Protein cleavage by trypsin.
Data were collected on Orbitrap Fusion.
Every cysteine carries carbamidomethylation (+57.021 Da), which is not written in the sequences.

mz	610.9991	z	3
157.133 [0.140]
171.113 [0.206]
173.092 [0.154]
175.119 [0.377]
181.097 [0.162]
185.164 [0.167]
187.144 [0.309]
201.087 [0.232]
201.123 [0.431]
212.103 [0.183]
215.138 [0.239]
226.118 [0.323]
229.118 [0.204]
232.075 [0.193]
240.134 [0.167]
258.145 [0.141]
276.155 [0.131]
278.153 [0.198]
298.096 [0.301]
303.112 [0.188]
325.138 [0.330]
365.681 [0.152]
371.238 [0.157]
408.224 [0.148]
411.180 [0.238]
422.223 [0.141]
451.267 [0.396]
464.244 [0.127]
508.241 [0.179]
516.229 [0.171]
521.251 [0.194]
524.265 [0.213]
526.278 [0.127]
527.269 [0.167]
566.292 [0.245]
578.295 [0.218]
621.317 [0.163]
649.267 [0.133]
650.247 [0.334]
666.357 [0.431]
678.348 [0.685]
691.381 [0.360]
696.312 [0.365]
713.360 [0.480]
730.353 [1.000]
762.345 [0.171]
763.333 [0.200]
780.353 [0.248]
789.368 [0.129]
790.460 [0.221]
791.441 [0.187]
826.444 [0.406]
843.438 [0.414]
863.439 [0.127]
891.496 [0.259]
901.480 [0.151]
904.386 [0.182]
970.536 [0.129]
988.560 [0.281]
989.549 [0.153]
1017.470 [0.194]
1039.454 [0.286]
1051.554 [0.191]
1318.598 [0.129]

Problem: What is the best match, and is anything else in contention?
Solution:
- TLRPM[Oxidation]DLPTVINSVMK, 0.99

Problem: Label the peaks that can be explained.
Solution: a2 187.144, b2 215.138, y2 278.153, b6++ 365.681, b3 371.238, b7++ 422.223, b4-NH3 451.267, y5 578.295, b6-CH4SO 666.357, y6 691.381, b6 730.353, b7 843.438, y8 891.496, y9-H2O 970.536
Probable second peptide in the scan: ACAIVDSVLDFDHASGR [z=3] - y1 175.119, b2 232.075, b3 303.112, y5 527.269, y7 789.368, y8 904.386, y9 1017.470, y12 1318.598